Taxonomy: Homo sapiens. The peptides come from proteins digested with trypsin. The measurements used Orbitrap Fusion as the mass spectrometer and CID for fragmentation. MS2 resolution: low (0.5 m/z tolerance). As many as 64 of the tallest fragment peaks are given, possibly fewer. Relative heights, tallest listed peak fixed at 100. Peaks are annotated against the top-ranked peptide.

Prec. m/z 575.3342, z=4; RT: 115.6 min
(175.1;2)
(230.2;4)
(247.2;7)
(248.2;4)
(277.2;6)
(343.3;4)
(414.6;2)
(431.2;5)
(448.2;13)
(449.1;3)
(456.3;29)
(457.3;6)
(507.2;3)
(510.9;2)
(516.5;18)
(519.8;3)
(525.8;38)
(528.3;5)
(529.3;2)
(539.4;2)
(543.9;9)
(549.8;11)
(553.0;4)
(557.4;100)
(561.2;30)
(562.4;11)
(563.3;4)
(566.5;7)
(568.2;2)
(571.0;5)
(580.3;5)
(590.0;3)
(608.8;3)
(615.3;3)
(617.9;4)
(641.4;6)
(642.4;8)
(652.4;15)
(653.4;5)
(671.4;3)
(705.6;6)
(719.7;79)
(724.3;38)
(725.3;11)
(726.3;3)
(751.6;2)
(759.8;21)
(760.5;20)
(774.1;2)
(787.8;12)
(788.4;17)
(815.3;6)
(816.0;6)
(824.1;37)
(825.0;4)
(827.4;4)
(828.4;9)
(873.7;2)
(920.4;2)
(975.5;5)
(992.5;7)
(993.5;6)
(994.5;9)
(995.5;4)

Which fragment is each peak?
y1 +R = 175.1 | y3 +C[Carbamidomethyl]L = 448.2 | y4 +I = 561.2 | y5 +Y = 724.3 | y12^2 = 759.8 | y13^2 +Q = 824.1 | y13^3 = 549.8 | b1 +[TMT6plex]-I = 343.3 | b2 +L = 456.3 | b4 +PV = 652.4 | b11^2 = 719.7 | b12^2 +H = 788.4 | b12^3 = 525.8 | y3+i = 449.1 | b2+i = 457.3 | y4+i = 562.4 | b4+i = 653.4 | y5+i = 725.3

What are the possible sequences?
[TMT6plex]-ILPVQAIRPGYHYIC[Carbamidomethyl]LR 0.99